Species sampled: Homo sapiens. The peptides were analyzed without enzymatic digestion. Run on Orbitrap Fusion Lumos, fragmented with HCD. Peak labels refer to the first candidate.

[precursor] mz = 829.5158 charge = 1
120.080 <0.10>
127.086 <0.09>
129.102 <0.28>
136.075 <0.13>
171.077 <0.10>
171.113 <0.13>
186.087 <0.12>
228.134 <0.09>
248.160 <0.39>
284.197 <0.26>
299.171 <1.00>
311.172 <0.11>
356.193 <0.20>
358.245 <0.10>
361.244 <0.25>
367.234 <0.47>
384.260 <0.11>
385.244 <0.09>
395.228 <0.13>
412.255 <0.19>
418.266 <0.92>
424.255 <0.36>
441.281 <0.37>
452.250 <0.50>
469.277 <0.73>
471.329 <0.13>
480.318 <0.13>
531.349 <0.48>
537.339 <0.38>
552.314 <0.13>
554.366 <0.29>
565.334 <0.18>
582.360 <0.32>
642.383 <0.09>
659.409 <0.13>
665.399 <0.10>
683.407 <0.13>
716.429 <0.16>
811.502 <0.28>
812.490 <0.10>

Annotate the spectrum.
* 248.160 = y2
* 361.244 = y3
* 418.266 = y4
* 531.349 = y5
* 659.409 = y6
* 716.429 = y7
* 171.113 = b2
* 299.171 = b3
* 412.255 = b4
* 469.277 = b5
* 582.360 = b6
* 683.407 = b7
* 129.102 = y1-H2O
* 642.383 = y6-NH3
* 395.228 = b4-NH3
* 452.250 = b5-NH3
* 565.334 = b6-NH3
* 665.399 = b7-H2O
* 384.260 = a4
* 441.281 = a5
* 554.366 = a6
* 811.502 = p-H2O
* 812.490 = p-NH3
* 186.087 = int(GQ)
* 284.197 = int(LGI)
* 356.193 = int(GQLG)
* 385.244 = int(LGIT)

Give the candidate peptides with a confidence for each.
LGQLGITK
Conf.: 99%
Competing matches: n/a

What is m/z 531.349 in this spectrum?
The peak at m/z 531.349 is the ion y5, which here means the last 5 residues (LGITK), charge 1+.